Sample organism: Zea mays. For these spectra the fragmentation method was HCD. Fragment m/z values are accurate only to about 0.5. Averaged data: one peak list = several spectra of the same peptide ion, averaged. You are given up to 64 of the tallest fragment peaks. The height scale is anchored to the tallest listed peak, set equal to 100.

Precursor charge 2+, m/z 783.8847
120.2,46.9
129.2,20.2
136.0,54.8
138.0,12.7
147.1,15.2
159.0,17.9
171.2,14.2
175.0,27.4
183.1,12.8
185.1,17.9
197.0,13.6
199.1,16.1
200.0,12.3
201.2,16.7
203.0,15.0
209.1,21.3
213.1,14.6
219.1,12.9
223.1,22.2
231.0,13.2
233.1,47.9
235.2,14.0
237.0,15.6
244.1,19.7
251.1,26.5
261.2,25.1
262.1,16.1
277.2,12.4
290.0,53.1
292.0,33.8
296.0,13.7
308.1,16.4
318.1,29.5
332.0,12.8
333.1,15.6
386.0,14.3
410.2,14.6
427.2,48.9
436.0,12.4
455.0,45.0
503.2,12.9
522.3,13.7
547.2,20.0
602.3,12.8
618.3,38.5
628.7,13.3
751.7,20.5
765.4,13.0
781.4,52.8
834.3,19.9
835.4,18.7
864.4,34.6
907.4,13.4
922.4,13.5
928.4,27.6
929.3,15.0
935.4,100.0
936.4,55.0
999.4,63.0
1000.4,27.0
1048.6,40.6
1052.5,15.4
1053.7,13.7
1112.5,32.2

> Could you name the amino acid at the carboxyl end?
Arginine (R).

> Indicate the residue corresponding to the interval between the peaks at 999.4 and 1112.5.
Observed 113.1, residue mass 113.1, matched to leucine or isoleucine (L/I).

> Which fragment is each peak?
175.0 [y1 +R], 262.1 [y2 +S], 333.1 [y3 +A], 547.2 [y5 +TL], 618.3 [y6 +A], 781.4 [y7 +Y], 928.4 [y8 +M[+15.9949]], 999.4 [y9 +A], 1112.5 [y10 +I], 251.1 [b2 +YS], 308.1 [b3 +G], 455.0 [b4 +F], 244.1 [y2-H2O], 233.1 [b2-H2O], 290.0 [b3-H2O], 223.1 [a2], 427.2 [a4], 929.3 [y8 isotope], 1000.4 [y9 isotope]

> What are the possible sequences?
  YSGFIAM[+15.9949]YATLASR: 0.99

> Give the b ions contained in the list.
b2, b3 and b4.

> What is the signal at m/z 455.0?
m/z 455.0 = b4; the first 4 residues (YSGF), charge 1+.

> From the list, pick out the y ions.
y1, y2, y3, y5, y6, y7, y8, y9 and y10.